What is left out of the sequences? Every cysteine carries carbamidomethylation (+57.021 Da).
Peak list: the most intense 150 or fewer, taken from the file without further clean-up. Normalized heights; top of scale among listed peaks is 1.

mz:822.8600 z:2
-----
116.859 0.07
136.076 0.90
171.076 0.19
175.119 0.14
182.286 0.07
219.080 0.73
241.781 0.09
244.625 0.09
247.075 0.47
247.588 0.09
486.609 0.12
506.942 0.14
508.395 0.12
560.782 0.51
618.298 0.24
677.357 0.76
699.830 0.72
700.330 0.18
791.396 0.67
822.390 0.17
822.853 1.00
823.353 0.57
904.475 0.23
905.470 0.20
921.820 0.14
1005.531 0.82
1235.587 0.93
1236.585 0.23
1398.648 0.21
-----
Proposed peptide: DMYN[+0.9840]DTLNGSTEKR
Confidence: secure
Modified residues: deamidation on N4
Elemental formula: C66H105N19O28S
Calculated monoisotopic mass: 1643.7097 Da
Error: -2.6 ppm
Species: Homo sapiens
What each peak is: 136.076 imm Y; 175.119 y1; 219.080 a2; 247.075 b2; 560.782 y10 2+; 618.298 y11 2+; 677.357 y6; 699.830 y12 2+; 700.330 y12 2+ M+1; 791.396 y7; 904.475 y8; 1005.531 y9; 1235.587 y11; 1236.585 y11 M+1; 1398.648 y12

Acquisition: The biological source of the sample is Homo sapiens. Proteolysis: trypsin. Fragmentation | HCD.